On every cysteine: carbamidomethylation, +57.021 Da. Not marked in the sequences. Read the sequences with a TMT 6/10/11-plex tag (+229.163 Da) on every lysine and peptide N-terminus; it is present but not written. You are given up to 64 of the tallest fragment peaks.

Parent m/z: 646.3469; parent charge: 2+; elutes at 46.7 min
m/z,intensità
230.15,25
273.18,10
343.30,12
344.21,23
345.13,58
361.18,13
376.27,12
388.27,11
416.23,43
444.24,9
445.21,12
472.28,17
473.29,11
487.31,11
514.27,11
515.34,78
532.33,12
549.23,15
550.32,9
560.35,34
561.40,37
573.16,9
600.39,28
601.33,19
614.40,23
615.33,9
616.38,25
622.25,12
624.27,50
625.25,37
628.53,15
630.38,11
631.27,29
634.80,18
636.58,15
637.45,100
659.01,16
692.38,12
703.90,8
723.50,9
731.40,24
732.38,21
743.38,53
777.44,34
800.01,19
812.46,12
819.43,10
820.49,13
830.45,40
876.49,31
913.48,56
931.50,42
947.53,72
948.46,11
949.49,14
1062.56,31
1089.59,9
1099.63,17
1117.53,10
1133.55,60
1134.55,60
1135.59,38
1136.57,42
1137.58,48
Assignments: 361.18 [y2], 549.23 [y4], 777.44 [y6], 876.49 [y7], 947.53 [y8], 345.13 [b1], 416.23 [b2], 515.34 [b3], 743.38 [b5], 830.45 [b6], 931.50 [b7], 1117.53 [b8], 344.21 [y2-NH3], 444.24 [y3-H2O], 445.21 [y3-NH3], 630.38 [y5-H2O], 812.46 [b6-H2O], 913.48 [b7-H2O], 1099.63 [b8-H2O], 388.27 [a2], 487.31 [a3], 616.38 [a4], 1089.59 [a8], 637.45 [precursor-H2O^2+], 948.46 [y8 M+1]
Proposed peptide: DAVEVSTWR
Reliability: firm, 99%
Runners-up: nothing close
Modifications: only the fixed ones
Molecular formula: C54[13C]4H91N14[15N]O18
Calculated mass: 1290.6771 Da
Error: +1.7 ppm
Matched intensity: 48%
Cleavages seen: 7 of 8
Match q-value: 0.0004
Protein: Integrator complex subunit 9 (INTS9, Q9NV88)
Protein positions: 171-179
Species: Homo sapiens
Residues whose order the peaks leave open: E4-V5

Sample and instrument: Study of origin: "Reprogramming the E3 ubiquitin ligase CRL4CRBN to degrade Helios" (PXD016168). Species sampled: Homo sapiens. Recorded for this sample: run type: fraction series; strain: Jurkat; material: cells; health: T-cell acute lymphoblastic leukemia cell line; time: 4 hours; tmt channels: vehicle (DMSO) x3, ALV1 1 µM, ALV2 1 µM; fraction: 3. Enzyme used for proteolysis: trypsin. Note that the data were acquired on Orbitrap Fusion Lumos with CID fragmentation. Fragment masses are of low resolution, good to about 0.5 m/z.